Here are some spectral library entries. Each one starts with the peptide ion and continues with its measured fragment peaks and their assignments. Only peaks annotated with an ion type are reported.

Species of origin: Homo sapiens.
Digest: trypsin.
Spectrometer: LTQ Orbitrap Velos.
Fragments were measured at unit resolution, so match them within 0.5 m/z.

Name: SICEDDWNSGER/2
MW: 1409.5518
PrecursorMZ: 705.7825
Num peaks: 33
303.99 10 b3 or y2
361.05 15 y3
433.01 8 b4
448.09 28 y4
548.05 17 b5
562.12 39 y5
562.99 7 y5 M+1
605.59 72 y10²⁺
645.07 8 b6-H2O
663.09 18 b6
696.55 69 precursor-H2O²⁺
731.16 3 y6-NH3
748.14 30 y6
749.08 5 y6 M+1
831.12 11 b7-H2O
849.10 17 b7
863.17 26 y7
864.23 6 y7 M+1
945.16 3 b8-H2O
946.13 4 b8-NH3
963.16 16 b8
978.20 27 y8
979.10 4 y8 M+1
1032.12 6 b9-H2O
1033.06 5 b9-H2O M+1
1050.18 10 b9
1107.23 24 y9 or b10
1192.19 4 y10-H2O
1193.15 4 y10-H2O M+1
1210.23 100 y10
1211.17 14 y10 M+1
1218.22 4 b11-H2O
1236.20 7 b11
P(correct): 0.99